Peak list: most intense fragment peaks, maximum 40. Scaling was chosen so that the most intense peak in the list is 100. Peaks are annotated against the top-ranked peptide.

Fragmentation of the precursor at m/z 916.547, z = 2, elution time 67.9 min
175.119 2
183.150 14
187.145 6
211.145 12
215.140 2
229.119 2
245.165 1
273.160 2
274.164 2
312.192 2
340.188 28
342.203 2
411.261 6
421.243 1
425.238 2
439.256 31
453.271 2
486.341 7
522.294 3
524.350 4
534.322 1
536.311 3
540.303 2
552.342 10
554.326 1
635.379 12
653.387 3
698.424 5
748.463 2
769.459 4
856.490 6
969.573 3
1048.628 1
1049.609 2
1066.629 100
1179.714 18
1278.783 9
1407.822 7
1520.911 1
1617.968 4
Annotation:
m/z 175.119: y1 +R
m/z 486.341: y4 +VLV
m/z 698.424: y6 +PD
m/z 769.459: y7 +A
m/z 856.490: y8 +S
m/z 969.573: y9 +L
m/z 1066.629: y10 +P
m/z 1179.714: y11 +L
m/z 1278.783: y12 +V
m/z 1407.822: y13 +E
m/z 1520.911: y14 +I
m/z 1617.968: y15 +P
m/z 215.140: b2 +TI
m/z 312.192: b3 +P
m/z 653.387: b6 +IEV
m/z 1049.609: y10-NH3
m/z 536.311: b5-H2O
m/z 635.379: b6-H2O
m/z 748.463: b7-H2O
m/z 187.145: a2
m/z 183.150: int(IP-CO)
m/z 211.145: int(IP)
m/z 229.119: int(EV)
m/z 340.188: int(PIE)
m/z 342.203: int(IEV)
m/z 411.261: int(LPLS)
m/z 425.238: int(PDVL)
m/z 439.256: int(PIEV)
m/z 453.271: int(IPIE)
m/z 552.342: int(PIEVL)
Assignment: TIPIEVLPLSAPDVLVR
Match confidence: 99%
Mods: none
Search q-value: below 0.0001
Protein match: Ribose-5-phosphate isomerase (FUG_LOCUS477669, A0A4U9ES73)
Location: 269-285
Measured neutral mass: 1831.079 Da
Stretches of unproven order: T1-I2, P12-D13, V14-V16

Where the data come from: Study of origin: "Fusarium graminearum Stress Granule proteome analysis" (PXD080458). Sample from Fusarium graminearum. Conditions of this sample: extract: stress granule-enriched fraction. The protease used was trypsin. Instrument = Q Exactive.